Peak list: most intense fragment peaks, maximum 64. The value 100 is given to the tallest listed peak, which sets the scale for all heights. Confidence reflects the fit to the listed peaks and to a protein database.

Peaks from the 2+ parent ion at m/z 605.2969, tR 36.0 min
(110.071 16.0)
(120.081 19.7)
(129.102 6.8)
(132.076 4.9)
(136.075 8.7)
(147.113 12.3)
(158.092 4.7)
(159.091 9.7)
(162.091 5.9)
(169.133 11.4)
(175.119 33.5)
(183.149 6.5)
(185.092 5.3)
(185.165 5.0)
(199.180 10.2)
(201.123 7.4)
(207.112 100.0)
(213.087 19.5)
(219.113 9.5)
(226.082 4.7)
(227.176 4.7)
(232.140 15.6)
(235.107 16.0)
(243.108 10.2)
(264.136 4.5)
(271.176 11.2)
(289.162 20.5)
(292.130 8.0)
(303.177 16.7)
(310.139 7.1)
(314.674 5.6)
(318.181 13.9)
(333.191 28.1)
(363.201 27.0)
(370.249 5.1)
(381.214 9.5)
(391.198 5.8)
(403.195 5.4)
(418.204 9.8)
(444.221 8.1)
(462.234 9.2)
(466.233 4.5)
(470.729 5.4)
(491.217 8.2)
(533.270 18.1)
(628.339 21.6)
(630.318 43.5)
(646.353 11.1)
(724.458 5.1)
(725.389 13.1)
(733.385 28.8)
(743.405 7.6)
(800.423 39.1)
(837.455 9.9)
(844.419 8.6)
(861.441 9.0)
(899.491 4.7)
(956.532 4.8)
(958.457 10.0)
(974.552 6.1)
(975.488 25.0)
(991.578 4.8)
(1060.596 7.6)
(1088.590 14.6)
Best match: SFNQSLAEWK
Confidence: near certain
Formula: C55H80N14O17
Calculated monoisotopic mass: 1208.5826 Da
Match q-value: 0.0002
Protein: Sodium/potassium-transporting ATPase subunit beta-3 (ATP1B3, Q3T0C6)
Taxon: Bos taurus
Observed mass: 1208.579 Da
Peak labels:
(110.071 16.0) [none]
(120.081 19.7) [imm. F]
(129.102 6.8) [y1-H2O+]
(132.076 4.9) [none]
(136.075 8.7) [none]
(147.113 12.3) [y1+]
(158.092 4.7) [none]
(159.091 9.7) [imm. W]
(162.091 5.9) [none]
(169.133 11.4) [none]
(175.119 33.5) [none]
(183.149 6.5) [none]
(185.092 5.3) [none]
(185.165 5.0) [none]
(199.180 10.2) [none]
(201.123 7.4) [none]
(207.112 100.0) [a2+]
(213.087 19.5) [none]
(219.113 9.5) [none]
(226.082 4.7) [none]
(227.176 4.7) [none]
(232.140 15.6) [none]
(235.107 16.0) [b2+]
(243.108 10.2) [none]
(264.136 4.5) [none]
(271.176 11.2) [none]
(289.162 20.5) [none]
(292.130 8.0) [none]
(303.177 16.7) [none]
(310.139 7.1) [none]
(314.674 5.6) [y5-H2O++]
(318.181 13.9) [none]
(333.191 28.1) [y2+]
(363.201 27.0) [none]
(370.249 5.1) [none]
(381.214 9.5) [none]
(391.198 5.8) [none]
(403.195 5.4) [none]
(418.204 9.8) [none]
(444.221 8.1) [y3-H2O+]
(462.234 9.2) [y3+]
(466.233 4.5) [none]
(470.729 5.4) [none]
(491.217 8.2) [none]
(533.270 18.1) [y4+]
(628.339 21.6) [y5-H2O+]
(630.318 43.5) [none]
(646.353 11.1) [y5+]
(724.458 5.1) [none]
(725.389 13.1) [none]
(733.385 28.8) [y6+]
(743.405 7.6) [none]
(800.423 39.1) [none]
(837.455 9.9) [none]
(844.419 8.6) [y7-NH3+]
(861.441 9.0) [y7+]
(899.491 4.7) [none]
(956.532 4.8) [none]
(958.457 10.0) [y8-NH3+]
(974.552 6.1) [none]
(975.488 25.0) [y8+]
(991.578 4.8) [none]
(1060.596 7.6) [none]
(1088.590 14.6) [none]

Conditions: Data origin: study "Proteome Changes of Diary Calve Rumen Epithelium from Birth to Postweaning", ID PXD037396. In terms of species, the sample is from Bos taurus. Conditions of this sample: strain: Holstein; material: rumen epithelium. Digestion: trypsin. Recorded with HCD fragmentation (instrument: Q Exactive HF).